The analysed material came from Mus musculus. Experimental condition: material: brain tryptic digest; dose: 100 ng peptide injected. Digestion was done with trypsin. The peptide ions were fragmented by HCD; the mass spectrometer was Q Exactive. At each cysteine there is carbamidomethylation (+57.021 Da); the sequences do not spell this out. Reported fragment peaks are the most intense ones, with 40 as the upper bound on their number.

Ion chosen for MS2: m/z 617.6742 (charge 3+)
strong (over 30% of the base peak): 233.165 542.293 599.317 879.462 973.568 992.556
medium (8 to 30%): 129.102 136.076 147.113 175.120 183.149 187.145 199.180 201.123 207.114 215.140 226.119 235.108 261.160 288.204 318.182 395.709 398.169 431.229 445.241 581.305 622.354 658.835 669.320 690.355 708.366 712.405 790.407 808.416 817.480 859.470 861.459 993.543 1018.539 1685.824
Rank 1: PLPQGDVTALFLGPPGSGK, 99%
Molecular formula: C85H135N21O25; Error: +3.8 ppm; Backbone bonds with an ion: 10 of 18; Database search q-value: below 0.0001; Protein match: Immunity-related GTPase family Q protein (Irgq, Q8VIM9); Precursor neutral mass: 1850.001 Da; Order not shown by the fragments: P1-Q4, G5-D6, V7-T8, P15-G18
Ions assigned:
129.102,y1-H2O
147.113,y1
183.149,a2
201.123,internal VT
226.119,internal PQ
233.165,internal LF-CO
261.160,internal LF
318.182,internal FLG
398.169,internal PQGD
445.241,y5
542.293,y6
581.305,y7-H2O
599.317,y7
622.354,y13^2+
690.355,b7-NH3
708.366,y15^2+
712.405,y8
790.407,b8-H2O
808.416,b8
859.470,y9
861.459,b9-H2O
879.462,b9
992.556,b10